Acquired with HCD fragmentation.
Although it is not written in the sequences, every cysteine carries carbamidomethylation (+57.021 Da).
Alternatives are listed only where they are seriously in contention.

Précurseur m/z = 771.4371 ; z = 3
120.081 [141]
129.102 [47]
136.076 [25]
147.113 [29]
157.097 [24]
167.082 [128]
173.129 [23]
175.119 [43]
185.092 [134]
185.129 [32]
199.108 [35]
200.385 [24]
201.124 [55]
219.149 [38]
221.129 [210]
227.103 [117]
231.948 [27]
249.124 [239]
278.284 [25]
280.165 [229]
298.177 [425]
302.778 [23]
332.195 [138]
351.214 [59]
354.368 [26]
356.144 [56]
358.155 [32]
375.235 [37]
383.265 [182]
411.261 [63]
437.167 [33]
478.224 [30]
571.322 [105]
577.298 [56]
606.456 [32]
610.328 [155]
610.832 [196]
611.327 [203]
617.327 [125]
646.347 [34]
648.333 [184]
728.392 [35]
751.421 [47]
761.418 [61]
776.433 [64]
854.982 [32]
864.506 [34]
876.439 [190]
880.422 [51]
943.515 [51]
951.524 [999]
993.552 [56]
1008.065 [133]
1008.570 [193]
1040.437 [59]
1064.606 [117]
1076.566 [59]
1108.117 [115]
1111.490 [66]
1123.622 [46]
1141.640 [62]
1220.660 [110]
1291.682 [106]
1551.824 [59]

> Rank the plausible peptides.
- PSLLPPRPPPALSLDIASDSLR, very strong, 99%

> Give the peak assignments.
[(157.097, "a(2)"), (167.082, "b(2)-H2O"), (173.129, "int. SL-CO"), (175.119, "y(1)"), (185.092, "b(2)"), (185.129, "int. AL"), (201.124, "int. SL"), (280.165, "b(3)-H2O"), (298.177, "b(3)"), (351.214, "int. PPR"), (375.235, "y(3)"), (383.265, "a(4)"), (411.261, "b(4)"), (577.298, "y(5)"), (648.333, "y(6)"), (761.418, "y(7)"), (876.439, "y(8)"), (951.524, "y(18)++"), (1008.065, "y(19)++"), (1008.570, "y(19)++ iso1"), (1064.606, "y(20)++"), (1076.566, "y(10)"), (1108.117, "y(21)++"), (1551.824, "y(15)")]

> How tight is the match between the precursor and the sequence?
That is an error of -0.2 ppm, since the calculated m/z is 771.4373.

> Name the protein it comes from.
Phosphatidylinositol polyphosphate 5-phosphatase type IV (INPP5E, Q9NRR6), residues 186 to 207.

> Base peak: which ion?
Assignment for m/z 951.524: y(18)++, i.e. the last 18 residues (PPRPPPALSLDIASDSLR), charge 2+.

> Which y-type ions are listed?
y1, y3, y5, y6, y7, y8, y10, y15, y18, y19, y20 and y21.